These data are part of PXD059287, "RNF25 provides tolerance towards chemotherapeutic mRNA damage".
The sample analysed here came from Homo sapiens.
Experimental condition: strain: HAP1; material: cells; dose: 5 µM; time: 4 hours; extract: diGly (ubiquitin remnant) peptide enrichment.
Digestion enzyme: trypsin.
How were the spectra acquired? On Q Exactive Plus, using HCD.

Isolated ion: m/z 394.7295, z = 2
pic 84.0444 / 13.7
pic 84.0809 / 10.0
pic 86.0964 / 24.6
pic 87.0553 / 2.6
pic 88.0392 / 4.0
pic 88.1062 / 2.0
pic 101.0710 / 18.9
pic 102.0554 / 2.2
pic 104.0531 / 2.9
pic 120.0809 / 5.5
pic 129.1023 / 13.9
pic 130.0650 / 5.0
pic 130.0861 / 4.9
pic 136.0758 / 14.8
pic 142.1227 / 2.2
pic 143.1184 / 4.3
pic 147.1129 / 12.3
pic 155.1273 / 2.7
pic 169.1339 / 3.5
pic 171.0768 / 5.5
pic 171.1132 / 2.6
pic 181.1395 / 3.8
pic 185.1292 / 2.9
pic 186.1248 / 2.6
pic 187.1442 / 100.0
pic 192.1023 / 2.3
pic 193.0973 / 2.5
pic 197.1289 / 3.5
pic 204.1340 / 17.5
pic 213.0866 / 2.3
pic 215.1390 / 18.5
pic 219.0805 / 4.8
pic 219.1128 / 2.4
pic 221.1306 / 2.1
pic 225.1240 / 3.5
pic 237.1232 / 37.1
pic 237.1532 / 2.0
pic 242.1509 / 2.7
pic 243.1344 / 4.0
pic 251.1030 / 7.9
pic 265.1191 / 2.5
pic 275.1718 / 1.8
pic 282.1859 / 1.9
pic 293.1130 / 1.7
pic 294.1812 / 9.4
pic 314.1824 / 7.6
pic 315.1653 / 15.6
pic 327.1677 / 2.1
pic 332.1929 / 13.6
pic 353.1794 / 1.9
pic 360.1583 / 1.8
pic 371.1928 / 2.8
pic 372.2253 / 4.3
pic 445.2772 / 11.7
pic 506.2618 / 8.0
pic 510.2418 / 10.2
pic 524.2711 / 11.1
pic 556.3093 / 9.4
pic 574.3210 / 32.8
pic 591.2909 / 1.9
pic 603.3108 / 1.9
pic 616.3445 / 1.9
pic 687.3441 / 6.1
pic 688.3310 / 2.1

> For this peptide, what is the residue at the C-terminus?
K = lysine.

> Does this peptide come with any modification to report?
Modifications to report: none.

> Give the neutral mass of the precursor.
Using (m/z − 1.00728) × 2, the mass is 787.444 Da.

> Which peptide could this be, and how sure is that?
TLEIQGK - high, 98%

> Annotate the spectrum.
y1 = 147.1129, y2 = 204.1340, y3 = 332.1929, y4 = 445.2772, y5 = 574.3210, b2 = 215.1390, y1-H2O = 129.1023, y1-NH3 = 130.0861, y2-H2O = 186.1248, y3-H2O = 314.1824, y3-NH3 = 315.1653, y5-H2O = 556.3093, b2-H2O = 197.1289, a2 = 187.1442, internal LE-H2O = 225.1240, internal IQ = 242.1509, internal LE = 243.1344, internal EIQ-H2O = 353.1794, internal EIQ = 371.1928, immonium E-H2O = 84.0444, immonium K-NH3 = 84.0809, immonium L/I = 86.0964, immonium Q = 101.0710, immonium E = 102.0554

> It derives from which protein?
Ras-related protein Rab-43 (RAB43, Q86YS6), residues 59 to 65.

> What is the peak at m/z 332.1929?
What appears at m/z 332.1929 is y3, namely the last 3 residues (QGK), charge 1+.

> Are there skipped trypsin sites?
No site was missed.